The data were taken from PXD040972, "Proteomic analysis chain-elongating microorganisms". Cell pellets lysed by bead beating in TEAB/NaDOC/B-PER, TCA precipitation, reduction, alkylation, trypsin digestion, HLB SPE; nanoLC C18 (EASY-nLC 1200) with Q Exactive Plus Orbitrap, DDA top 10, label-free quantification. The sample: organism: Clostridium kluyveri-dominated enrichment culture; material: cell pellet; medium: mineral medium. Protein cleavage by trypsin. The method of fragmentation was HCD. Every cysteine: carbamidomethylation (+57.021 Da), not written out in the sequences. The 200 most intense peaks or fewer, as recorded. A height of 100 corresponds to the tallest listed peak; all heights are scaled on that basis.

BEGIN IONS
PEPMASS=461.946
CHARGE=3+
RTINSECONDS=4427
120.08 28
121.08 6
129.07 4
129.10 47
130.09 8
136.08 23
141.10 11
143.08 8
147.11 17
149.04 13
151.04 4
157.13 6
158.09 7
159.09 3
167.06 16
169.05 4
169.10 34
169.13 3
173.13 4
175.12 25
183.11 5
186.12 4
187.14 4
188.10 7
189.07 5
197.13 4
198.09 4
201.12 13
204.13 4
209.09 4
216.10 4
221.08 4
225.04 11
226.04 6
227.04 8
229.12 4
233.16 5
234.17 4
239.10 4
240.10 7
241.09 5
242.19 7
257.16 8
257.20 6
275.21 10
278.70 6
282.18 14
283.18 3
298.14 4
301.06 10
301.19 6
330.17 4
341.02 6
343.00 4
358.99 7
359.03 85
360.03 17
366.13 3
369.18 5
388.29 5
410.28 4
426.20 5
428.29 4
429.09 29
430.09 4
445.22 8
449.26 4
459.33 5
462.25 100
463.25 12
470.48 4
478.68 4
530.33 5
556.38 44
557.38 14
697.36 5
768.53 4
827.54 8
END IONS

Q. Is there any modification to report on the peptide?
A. No, nothing to report.

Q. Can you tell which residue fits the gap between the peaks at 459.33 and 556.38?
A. The spacing comes out at 97.05. That corresponds to proline (P), residue mass 97.05.

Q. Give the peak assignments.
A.
147.11	y1 +K
275.21	y2 +K
388.29	y3 +I
459.33	y4 +A
556.38	y5 +P
278.70	y5²⁺
827.54	y8 +SAI
216.10	b2 +NT
129.10	y1-H2O
130.09	y1-NH3
257.20	y2-H2O
198.09	b2-H2O
426.20	b4-H2O
697.36	b7-H2O
188.10	a2
301.19	a3
557.38	y5 13C

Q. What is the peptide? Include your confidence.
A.
1. NTLDLSAIPAIKK, 99%

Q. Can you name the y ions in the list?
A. y1, y2, y3, y4, y5 and y8.

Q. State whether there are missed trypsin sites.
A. n = 1; after K12.